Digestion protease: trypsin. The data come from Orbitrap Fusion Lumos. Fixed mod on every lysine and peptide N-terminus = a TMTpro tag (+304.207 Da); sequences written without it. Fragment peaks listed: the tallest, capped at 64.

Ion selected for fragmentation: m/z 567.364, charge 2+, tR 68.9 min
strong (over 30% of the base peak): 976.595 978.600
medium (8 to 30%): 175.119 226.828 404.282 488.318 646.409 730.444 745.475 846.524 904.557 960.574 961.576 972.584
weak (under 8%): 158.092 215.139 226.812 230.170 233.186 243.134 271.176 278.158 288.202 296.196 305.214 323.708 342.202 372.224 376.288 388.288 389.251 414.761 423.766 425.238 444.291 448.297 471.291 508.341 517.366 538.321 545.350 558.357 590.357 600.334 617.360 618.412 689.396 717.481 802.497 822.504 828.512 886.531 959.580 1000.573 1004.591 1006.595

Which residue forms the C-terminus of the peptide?
R = arginine.

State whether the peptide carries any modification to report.
No, none to report.

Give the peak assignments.
ion	m/z
y1	175.119
y2	288.202
y3	389.251
y4	488.318
y5	617.360
y6	730.444
b1	404.282
b2	517.366
b3	646.409
b4	745.475
b5	846.524
y1-NH3	158.092
y2-NH3	271.176
y3-NH3	372.224
y4-NH3	471.291
y5-NH3	600.334
b5-H2O	828.512
a1	376.288
a3	618.412
a4	717.481
p-H2O++	558.357
internal-LEV	342.202
whole tag	305.214

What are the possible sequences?
VLEVTLR
How sure: high

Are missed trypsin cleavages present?
Missed cleavages: none.

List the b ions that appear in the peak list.
b1, b2, b3, b4 and b5.

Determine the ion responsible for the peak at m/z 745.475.
m/z 745.475 = b4; the first 4 residues (VLEV), charge 1+.

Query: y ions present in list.
y1, y2, y3, y4, y5 and y6.